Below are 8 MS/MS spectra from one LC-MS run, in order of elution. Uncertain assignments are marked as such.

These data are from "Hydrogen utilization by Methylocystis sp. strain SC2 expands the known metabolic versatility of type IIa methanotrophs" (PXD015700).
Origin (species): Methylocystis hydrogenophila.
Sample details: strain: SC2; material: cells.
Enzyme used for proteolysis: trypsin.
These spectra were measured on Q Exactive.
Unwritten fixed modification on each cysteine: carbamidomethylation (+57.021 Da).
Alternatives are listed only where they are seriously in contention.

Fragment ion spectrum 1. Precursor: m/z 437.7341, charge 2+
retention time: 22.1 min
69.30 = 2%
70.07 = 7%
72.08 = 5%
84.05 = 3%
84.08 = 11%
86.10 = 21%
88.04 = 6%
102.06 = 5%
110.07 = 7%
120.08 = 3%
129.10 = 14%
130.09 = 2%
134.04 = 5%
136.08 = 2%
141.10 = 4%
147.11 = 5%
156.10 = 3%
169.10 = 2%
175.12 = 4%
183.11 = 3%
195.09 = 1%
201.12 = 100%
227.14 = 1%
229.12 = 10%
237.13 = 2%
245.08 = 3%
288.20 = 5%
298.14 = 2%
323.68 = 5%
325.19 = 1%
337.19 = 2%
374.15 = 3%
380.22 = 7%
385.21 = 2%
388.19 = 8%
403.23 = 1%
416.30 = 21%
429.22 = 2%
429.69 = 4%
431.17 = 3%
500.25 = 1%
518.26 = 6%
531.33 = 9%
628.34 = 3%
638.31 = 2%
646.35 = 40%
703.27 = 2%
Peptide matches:
1. DIDDLRK: near certain
Ions assigned:
84.08,K-NH3 immonium
86.10,L/I immonium
88.04,a1
129.10,y1-H2O
130.09,y1-NH3
147.11,y1
201.12,a2
229.12,b2
323.68,y5²⁺
380.22,y6²⁺
416.30,y3
500.25,int DDLR
531.33,y4
628.34,y5-H2O
646.35,y5

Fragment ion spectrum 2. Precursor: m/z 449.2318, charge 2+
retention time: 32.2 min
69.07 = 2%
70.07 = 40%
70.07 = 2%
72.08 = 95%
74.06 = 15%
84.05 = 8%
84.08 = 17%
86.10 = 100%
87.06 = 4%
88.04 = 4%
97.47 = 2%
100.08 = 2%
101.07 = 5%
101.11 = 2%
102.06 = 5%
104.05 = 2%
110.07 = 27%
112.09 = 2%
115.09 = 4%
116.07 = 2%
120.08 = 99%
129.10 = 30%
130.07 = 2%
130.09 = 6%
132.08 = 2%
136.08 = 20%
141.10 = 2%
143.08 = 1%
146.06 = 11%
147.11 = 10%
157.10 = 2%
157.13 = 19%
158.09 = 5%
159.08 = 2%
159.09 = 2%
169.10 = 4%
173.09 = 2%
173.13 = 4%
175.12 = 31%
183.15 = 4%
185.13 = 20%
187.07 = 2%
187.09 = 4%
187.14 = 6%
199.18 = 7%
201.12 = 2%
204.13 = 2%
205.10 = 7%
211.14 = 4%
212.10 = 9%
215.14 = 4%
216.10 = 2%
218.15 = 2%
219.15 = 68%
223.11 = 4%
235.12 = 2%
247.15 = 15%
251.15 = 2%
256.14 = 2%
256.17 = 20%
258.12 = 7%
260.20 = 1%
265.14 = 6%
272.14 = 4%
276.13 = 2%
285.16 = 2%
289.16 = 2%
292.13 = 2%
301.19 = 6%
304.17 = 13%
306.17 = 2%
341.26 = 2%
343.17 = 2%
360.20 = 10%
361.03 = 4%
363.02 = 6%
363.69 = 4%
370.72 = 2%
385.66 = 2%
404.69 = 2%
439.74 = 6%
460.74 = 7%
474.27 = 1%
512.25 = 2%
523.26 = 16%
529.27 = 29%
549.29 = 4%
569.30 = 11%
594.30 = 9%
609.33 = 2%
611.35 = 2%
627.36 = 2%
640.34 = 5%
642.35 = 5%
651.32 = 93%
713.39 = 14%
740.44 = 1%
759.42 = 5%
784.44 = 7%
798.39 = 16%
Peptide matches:
1. VFGAYANR: near certain
Ions assigned:
72.08,V immonium
87.06,N immonium
112.09,R-NH3 immonium
120.08,F immonium
136.08,Y immonium
158.09,y1-NH3
175.12,y1
205.10,int FG
219.15,a2
247.15,b2
272.14,y2-NH3
276.13,int FGA
289.16,y2
292.13,int GAY
304.17,b3
343.17,y3-NH3
360.20,y3
523.26,y4
594.30,y5
651.32,y6
798.39,y7

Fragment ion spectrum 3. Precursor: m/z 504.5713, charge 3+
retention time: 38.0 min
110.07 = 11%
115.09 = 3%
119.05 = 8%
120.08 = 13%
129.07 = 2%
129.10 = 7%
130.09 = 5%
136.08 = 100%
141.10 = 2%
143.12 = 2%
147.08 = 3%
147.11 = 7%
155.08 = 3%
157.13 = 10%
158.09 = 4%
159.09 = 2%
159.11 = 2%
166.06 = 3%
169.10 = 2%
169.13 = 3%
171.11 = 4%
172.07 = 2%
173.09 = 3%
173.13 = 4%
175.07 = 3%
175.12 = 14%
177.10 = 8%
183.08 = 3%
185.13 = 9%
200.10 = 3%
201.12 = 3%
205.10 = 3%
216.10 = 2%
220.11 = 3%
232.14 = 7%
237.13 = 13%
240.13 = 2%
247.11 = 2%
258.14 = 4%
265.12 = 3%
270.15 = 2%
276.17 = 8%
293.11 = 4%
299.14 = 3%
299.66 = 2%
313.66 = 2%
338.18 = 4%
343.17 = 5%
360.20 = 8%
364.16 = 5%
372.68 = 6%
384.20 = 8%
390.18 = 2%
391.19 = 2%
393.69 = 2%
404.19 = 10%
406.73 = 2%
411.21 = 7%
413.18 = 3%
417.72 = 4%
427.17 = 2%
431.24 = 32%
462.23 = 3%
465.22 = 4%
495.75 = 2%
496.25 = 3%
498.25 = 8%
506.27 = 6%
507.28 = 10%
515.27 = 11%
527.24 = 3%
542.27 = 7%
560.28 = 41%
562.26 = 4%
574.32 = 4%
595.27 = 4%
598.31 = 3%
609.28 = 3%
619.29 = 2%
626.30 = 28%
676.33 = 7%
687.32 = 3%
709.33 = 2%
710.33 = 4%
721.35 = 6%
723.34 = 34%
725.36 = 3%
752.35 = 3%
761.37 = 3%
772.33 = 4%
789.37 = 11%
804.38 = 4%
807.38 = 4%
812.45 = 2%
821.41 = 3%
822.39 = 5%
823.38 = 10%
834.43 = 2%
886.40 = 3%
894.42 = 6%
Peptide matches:
1. VHFNQYYEAQGR: near certain
Ions assigned:
110.07,H immonium
120.08,F immonium
136.08,Y immonium
158.09,y1-NH3
175.12,y1
200.10,int AQ
232.14,y2
237.13,b2
265.12,int YE-CO
293.11,int YE
313.66,b5²⁺
343.17,y3-NH3
360.20,y3
384.20,b3
390.18,int FNQ
431.24,y4
498.25,b4
527.24,int HFNQ
542.27,y5-H2O
560.28,y5
598.31,a5
609.28,b5-NH3
626.30,b5
723.34,y6
761.37,a6
772.33,b6-NH3
789.37,b6
886.40,y7

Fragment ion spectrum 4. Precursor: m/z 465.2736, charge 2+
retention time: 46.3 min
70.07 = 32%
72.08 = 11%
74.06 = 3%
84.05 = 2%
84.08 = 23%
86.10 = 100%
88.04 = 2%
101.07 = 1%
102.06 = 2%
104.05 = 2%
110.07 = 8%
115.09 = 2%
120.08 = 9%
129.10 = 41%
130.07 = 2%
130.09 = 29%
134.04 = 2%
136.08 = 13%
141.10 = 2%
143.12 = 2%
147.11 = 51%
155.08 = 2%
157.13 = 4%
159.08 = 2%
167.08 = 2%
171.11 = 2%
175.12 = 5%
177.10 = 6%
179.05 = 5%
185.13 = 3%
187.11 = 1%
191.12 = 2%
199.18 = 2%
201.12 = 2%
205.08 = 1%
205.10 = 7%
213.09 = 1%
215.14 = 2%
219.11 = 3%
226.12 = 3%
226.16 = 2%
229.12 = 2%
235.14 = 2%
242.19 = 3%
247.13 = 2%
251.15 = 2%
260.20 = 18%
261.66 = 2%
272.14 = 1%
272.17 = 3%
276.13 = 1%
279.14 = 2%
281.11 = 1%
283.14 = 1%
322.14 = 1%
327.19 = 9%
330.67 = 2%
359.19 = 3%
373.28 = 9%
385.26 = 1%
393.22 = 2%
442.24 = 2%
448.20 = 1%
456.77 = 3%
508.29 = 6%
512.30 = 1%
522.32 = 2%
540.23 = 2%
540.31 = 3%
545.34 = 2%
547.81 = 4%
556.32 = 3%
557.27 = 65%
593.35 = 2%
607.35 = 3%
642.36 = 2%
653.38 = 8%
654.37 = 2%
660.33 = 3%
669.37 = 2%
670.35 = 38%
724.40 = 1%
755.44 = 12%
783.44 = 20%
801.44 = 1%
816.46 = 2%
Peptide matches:
1. RDGLDILK: toss-up
2. RDGIDILK: long shot
Ions assigned under the best match:
84.08,K-NH3 immonium
86.10,L/I immonium
88.04,D immonium
129.10,y1-H2O
130.09,y1-NH3
143.12,int GL-CO
147.11,y1
171.11,int GL
201.12,int LD-CO
229.12,int LD
242.19,y2-H2O
260.20,y2
272.14,b2
279.14,b5²⁺
373.28,y3
442.24,b4
456.77,p-NH3²⁺
557.27,b5
642.36,a6
670.35,b6
755.44,a7
783.44,b7

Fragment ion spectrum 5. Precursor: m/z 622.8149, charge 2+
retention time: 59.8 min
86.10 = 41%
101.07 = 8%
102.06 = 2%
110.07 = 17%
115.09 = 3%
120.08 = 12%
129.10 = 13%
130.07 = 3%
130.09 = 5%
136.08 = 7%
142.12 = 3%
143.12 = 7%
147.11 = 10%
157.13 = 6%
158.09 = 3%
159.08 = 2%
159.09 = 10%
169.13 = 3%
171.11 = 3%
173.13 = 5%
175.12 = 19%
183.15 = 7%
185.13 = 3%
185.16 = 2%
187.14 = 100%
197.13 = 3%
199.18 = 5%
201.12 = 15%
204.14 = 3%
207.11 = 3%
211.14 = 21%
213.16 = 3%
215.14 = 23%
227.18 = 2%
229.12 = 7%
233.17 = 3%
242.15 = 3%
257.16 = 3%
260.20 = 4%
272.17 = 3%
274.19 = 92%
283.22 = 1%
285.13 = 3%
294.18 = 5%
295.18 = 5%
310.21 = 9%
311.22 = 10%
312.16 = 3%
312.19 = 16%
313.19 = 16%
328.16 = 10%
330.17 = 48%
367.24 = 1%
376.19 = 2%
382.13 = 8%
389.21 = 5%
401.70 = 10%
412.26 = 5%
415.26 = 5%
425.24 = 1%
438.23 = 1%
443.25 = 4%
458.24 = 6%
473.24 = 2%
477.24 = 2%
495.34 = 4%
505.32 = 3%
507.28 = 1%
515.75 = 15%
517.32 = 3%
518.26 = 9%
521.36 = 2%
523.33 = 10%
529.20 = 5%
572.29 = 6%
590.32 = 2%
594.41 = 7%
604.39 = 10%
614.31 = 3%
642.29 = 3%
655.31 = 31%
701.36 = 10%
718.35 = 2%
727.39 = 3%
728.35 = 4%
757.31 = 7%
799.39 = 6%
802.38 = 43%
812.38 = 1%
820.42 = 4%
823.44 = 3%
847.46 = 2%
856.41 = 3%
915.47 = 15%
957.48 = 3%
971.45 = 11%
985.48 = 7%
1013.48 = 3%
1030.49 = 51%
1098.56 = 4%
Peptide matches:
1. TIDIFHEDVR: near certain
Ions assigned:
86.10,L/I immonium
102.06,E immonium
110.07,H immonium
120.08,F immonium
158.09,y1-NH3
175.12,y1
187.14,a2
197.13,b2-H2O
201.12,int ID-CO
215.14,b2
229.12,int ID
257.16,y2-NH3
274.19,y2
285.13,int FH
312.16,b3-H2O
328.16,y5²⁺
330.17,b3
376.19,int DIF
382.13,int HED
389.21,y3
401.70,y6²⁺
415.26,a4
425.24,b4-H2O
443.25,b4
458.24,y7²⁺
515.75,y8²⁺
518.26,y4
529.20,int FHED
572.29,y9²⁺
590.32,b5
655.31,y5
802.38,y6
915.47,y7
971.45,b8
1013.48,y8-NH3
1030.49,y8

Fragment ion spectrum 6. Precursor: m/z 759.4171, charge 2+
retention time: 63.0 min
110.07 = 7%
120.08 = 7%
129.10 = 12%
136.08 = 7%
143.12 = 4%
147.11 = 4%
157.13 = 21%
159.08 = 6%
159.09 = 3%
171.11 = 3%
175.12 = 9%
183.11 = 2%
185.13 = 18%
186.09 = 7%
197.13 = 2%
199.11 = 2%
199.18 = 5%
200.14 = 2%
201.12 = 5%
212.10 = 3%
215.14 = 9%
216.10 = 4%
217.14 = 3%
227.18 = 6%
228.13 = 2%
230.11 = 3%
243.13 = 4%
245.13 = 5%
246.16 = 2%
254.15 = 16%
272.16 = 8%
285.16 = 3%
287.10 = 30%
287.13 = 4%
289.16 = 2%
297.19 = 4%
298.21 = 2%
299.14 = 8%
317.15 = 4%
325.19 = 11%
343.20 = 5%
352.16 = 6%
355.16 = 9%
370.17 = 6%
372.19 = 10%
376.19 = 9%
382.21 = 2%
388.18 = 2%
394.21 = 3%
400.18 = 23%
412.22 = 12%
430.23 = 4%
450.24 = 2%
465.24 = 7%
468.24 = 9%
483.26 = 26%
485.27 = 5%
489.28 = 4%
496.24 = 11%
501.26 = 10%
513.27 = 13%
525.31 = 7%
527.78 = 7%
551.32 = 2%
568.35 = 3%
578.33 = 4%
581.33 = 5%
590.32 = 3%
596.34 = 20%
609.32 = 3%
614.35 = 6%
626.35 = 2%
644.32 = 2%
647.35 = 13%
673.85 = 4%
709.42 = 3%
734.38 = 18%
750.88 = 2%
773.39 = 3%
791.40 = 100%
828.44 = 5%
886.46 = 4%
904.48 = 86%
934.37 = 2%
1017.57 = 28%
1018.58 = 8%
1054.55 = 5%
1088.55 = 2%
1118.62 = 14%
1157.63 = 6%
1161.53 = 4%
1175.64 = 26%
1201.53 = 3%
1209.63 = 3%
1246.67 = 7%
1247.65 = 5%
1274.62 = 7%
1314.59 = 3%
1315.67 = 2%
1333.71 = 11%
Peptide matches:
1. ALSAGTIIGSGTISNR: near certain
Ions assigned:
143.12,int IG-CO
157.13,a2
159.08,int SA
171.11,int IG
175.12,y1
183.11,int LS-H2O
185.13,b2
197.13,int TI-H2O
199.18,int II-CO
201.12,int LS
212.10,int AGT-H2O
215.14,int TI
216.10,int SAG
227.18,int II
230.11,int AGT
254.15,b3-H2O
272.16,b3
289.16,y2
317.15,int SAGT
325.19,b4-H2O
343.20,b4
376.19,y3
382.21,b5-H2O
483.26,b6-H2O
489.28,y4
501.26,b6
590.32,y5
596.34,b7-H2O
614.35,b7
647.35,y6
709.42,b8-H2O
734.38,y7
773.39,y8-H2O
791.40,y8
904.48,y9
1017.57,y10
1118.62,y11
1157.63,y12-H2O
1175.64,y12
1246.67,y13
1333.71,y14

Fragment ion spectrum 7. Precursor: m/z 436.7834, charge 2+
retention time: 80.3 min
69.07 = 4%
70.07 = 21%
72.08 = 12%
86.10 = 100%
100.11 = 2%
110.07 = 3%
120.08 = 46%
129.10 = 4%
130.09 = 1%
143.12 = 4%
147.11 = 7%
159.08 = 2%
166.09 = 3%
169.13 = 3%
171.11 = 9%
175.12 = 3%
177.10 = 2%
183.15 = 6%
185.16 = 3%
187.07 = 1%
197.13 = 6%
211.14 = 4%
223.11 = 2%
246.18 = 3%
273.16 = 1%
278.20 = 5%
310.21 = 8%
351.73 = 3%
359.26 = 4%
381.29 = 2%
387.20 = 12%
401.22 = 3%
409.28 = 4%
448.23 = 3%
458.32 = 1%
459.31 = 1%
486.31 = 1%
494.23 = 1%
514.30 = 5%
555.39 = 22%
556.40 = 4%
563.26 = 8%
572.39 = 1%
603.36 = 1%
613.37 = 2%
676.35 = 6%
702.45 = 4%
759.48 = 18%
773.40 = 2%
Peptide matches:
1. IGFPVLVK: near certain
Ions assigned:
70.07,P immonium
72.08,V immonium
86.10,L/I immonium
120.08,F immonium
129.10,y1-H2O
130.09,y1-NH3
143.12,a2
147.11,y1
169.13,int PV-CO
171.11,b2
197.13,int PV
246.18,y2
278.20,y5²⁺
310.21,int PVL
351.73,y6²⁺
359.26,y3
409.28,int PVLV
486.31,a5
514.30,b5
555.39,y5
702.45,y6
759.48,y7

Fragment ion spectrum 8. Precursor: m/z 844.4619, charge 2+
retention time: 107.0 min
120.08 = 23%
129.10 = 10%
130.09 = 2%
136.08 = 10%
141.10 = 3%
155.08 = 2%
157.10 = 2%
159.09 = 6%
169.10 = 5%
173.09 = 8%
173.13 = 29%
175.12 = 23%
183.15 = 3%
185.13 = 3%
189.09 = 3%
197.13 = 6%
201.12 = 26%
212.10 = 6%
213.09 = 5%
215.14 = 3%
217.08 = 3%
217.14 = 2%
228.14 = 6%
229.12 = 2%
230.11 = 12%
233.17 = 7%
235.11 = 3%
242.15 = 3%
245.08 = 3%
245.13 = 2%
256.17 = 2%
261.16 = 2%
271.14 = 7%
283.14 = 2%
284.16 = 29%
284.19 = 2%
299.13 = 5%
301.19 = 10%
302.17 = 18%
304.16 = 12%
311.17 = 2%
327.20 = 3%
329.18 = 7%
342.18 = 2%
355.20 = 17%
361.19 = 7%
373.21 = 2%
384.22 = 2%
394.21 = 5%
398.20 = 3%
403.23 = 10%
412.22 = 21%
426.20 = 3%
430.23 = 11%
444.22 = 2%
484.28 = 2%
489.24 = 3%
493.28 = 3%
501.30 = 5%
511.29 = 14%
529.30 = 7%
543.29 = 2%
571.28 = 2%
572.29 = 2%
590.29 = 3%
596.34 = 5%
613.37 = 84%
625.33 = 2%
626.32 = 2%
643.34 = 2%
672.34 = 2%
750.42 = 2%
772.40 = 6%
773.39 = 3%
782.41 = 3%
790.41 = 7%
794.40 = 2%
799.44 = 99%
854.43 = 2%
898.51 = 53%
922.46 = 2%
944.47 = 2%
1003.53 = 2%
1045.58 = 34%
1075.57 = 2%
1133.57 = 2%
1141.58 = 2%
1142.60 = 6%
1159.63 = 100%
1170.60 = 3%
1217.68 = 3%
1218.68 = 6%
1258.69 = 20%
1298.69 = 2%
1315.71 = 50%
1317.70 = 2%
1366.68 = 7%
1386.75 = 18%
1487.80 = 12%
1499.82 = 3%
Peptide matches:
1. SLTAGVNFVWPIVER: near certain
Ions assigned:
120.08,F immonium
129.10,int GV-CO
155.08,int TA-H2O
157.10,int GV
159.09,W immonium
173.09,int TA
173.13,a2
175.12,y1
197.13,int LT-H2O
201.12,b2
212.10,int TAG-H2O
215.14,int LT
228.14,int AGV
229.12,int VE
230.11,int TAG
271.14,int GVN
284.16,b3-H2O
302.17,b3
304.16,y2
329.18,int TAGV
342.18,int AGVN
355.20,b4-H2O
361.19,int VNF
373.21,b4
403.23,y3
412.22,b5-H2O
430.23,b5
501.30,a6
511.29,b6-H2O
529.30,b6
596.34,y5-NH3
613.37,y5
625.33,b7-H2O
626.32,b7-NH3
643.34,b7
772.40,b8-H2O
773.39,b8-NH3
782.41,y6-NH3
790.41,b8
799.44,y6
898.51,y7
1045.58,y8
1142.60,y9-NH3
1159.63,y9
1258.69,y10
1298.69,y11-NH3
1315.71,y11
1386.75,y12
1487.80,y13